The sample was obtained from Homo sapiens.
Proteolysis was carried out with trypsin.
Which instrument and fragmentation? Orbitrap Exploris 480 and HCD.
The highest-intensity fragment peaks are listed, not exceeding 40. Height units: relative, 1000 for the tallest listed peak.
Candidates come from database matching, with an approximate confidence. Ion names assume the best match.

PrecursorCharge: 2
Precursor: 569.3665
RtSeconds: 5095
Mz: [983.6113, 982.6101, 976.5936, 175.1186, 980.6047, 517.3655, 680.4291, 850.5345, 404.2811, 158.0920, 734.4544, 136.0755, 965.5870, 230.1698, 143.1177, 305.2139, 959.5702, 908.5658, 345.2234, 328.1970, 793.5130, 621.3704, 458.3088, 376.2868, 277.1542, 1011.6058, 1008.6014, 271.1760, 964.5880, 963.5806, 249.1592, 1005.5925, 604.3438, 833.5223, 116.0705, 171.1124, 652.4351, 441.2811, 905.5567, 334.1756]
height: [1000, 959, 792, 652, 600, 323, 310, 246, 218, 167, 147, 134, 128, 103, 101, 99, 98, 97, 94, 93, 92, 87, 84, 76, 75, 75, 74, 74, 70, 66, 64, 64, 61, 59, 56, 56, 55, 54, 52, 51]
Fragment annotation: 136.0755 is Imm-Y | 158.0920 is y1-NH3+ | 175.1186 is y1+ | 271.1760 is y2-NH3+ | 305.2139 is whole tag | 328.1970 is y3-NH3+ | 334.1756 is int. YLG | 345.2234 is y3+ | 376.2868 is a1+ | 404.2811 is b1+ | 441.2811 is y4-NH3+ | 458.3088 is y4+ | 517.3655 is b2+ | 604.3438 is y5-NH3+ | 621.3704 is y5+ | 652.4351 is a3+ | 680.4291 is b3+ | 734.4544 is y6+ | 793.5130 is b4+ | 850.5345 is b5+
Proposed peptide: (+304.21)-VIYLGLR, 99%
Modified residues: a TMTpro tag on the N-terminus | Elemental formula: C48[13C]7H93N11[15N]2O12 | Calculated mass: 1136.7242 Da | Mass error: -5.1 ppm | Share of listed intensity explained: 40% | Source protein: Collagen alpha-1(XV) chain (COL15A1, P39059) | Location: 117-123 | Species: Homo sapiens | Residues the ladder does not order: none